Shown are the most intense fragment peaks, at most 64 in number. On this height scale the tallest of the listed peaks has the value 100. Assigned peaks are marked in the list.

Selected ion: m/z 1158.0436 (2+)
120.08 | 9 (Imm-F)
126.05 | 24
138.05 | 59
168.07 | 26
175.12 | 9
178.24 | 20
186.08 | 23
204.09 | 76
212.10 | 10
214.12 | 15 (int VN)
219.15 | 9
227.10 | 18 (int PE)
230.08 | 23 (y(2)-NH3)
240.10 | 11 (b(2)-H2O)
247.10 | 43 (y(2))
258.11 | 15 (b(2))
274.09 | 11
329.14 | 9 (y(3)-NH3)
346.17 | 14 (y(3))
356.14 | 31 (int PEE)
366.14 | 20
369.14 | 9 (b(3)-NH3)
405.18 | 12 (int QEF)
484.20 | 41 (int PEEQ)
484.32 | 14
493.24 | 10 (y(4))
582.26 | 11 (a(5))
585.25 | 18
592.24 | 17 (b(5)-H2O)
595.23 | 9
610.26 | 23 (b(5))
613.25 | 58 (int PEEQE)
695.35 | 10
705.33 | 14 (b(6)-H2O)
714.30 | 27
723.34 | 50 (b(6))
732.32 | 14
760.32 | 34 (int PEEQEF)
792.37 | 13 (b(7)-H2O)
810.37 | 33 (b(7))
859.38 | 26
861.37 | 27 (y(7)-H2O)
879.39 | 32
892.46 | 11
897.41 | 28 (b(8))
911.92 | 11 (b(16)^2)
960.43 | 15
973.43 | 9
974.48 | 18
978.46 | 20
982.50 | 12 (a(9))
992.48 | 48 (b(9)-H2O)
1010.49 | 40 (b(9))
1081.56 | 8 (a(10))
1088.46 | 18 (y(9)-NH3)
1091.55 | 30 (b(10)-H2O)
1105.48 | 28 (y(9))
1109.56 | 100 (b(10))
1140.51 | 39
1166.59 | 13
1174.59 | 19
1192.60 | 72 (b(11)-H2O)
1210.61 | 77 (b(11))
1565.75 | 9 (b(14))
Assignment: EQQSHLSSIVTPEEQEFVNN (prob. 0.99)
Modified residues: none | Precursor mass error: +0.6 ppm | Protein match: Aggrecan core protein (ACAN, P16112) | Organism: Homo sapiens

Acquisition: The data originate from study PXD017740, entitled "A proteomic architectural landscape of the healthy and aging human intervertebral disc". The sample material stems from Homo sapiens. Recorded for this sample: material: intervertebral disc; extract: 4M guanidine hydrochloride extract, tryptic peptides; fraction: high pH reversed-phase fraction 2. Proteins were subjected to digestion with trypsin. The fragmentation method was HCD, and the measurements were made on Orbitrap Fusion Lumos.